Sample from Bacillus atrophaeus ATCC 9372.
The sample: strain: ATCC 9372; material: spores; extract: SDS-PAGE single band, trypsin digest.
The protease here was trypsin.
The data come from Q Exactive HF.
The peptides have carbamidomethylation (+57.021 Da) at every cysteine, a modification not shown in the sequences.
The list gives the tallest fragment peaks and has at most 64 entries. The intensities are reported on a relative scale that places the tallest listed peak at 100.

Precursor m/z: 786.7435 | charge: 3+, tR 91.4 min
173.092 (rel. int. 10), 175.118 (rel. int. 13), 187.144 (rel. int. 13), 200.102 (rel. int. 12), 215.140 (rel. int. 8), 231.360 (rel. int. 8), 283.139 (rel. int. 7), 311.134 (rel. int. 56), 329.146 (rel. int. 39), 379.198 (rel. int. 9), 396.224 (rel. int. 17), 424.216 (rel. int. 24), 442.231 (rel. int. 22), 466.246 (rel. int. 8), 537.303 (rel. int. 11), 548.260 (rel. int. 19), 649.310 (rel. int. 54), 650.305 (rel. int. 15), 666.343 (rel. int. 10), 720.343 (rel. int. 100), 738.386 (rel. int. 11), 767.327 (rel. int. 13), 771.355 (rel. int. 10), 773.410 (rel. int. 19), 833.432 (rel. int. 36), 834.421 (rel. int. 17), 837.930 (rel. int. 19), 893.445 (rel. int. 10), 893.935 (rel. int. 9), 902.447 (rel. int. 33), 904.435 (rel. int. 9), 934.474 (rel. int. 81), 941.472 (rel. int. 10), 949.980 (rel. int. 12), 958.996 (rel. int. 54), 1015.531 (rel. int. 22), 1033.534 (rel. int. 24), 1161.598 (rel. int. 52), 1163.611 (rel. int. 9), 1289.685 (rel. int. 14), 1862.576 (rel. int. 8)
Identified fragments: 175.12 y1 +R, 548.26 y5, 649.31 y6 +T, 720.34 y7 +A, 833.43 y8 +I, 934.47 y9 +T, 1033.53 y10 +V, 1161.60 y12 +GA, 1289.69 y13 +K, 773.41 y16++ +AGQ, 837.93 y17++ +E, 902.45 y18++ +E, 959.00 y19++ +I, 1015.53 y20++ +I, 329.15 b3 +EAQ, 442.23 b4 +I, 941.47 b9, 893.45 y18-H2O++, 893.94 y18-NH3++, 949.98 y19-H2O++, 311.13 b3-H2O, 424.22 b4-H2O, 537.30 b5-H2O, 666.34 b6-H2O, 173.09 a2, 187.14 int(TI-CO), 200.10 int(AQ), 215.14 int(TI)
Leading candidate: EAQIIEEAGQKGAVTIATNMAGR (confidence 0.99)
Calculated mass: 2357.2009 Da
Mass error: +3.3 ppm
Source protein: Protein translocase subunit SecA (secA, A0ABM5M1H7)
Residues: 467-489
Taxon: Bacillus atrophaeus
Observed mass: 2357.209 Da
Order taken from the database: E1-Q3, A8-G9, G12-A13, N19-G22